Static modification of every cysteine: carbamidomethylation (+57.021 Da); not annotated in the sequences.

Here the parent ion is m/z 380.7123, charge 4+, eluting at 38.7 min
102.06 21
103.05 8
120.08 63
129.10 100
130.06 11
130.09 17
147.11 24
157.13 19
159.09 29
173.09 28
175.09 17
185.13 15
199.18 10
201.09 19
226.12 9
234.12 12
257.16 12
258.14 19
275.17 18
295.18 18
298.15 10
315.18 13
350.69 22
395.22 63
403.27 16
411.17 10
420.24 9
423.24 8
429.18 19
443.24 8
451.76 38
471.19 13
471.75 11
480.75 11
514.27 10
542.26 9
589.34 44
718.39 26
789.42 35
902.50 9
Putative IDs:
1) NFDKILAEWKQK (prob. 99%)
Mods: none
Error: +0.4 ppm
Intensity explained: 82%
Measured neutral mass: 1518.820 Da
Order not shown by the fragments: N1-F2, D3-I5
Fragment assignments:
102.06 21 imm(E)
103.05 8 none
120.08 63 imm(F)
129.10 100 y1-H2O+
130.06 11 none
130.09 17 y1-NH3+
147.11 24 y1+
157.13 19 LA-CO internal
159.09 29 imm(W)
173.09 28 AE-CO internal
175.09 17 none
185.13 15 LA internal
199.18 10 none
201.09 19 AE internal
226.12 9 none
234.12 12 a2+
257.16 12 y2-H2O+
258.14 19 y2-NH3+
275.17 18 y2+
295.18 18 y4++
298.15 10 none
315.18 13 WK internal
350.69 22 y5-H2O++
395.22 63 y6++
403.27 16 y3+
411.17 10 none
420.24 9 y10+++
423.24 8 none
429.18 19 none
443.24 8 WKQ internal
451.76 38 y7++
471.19 13 none
471.75 11 none
480.75 11 none
514.27 10 none
542.26 9 none
589.34 44 y4+
718.39 26 y5+
789.42 35 y6+
902.50 9 y7+

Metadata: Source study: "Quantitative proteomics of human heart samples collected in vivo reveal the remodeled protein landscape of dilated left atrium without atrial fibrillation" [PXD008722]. The sample material stems from Homo sapiens. Digested with trypsin. Run on Q Exactive, fragmented with HCD.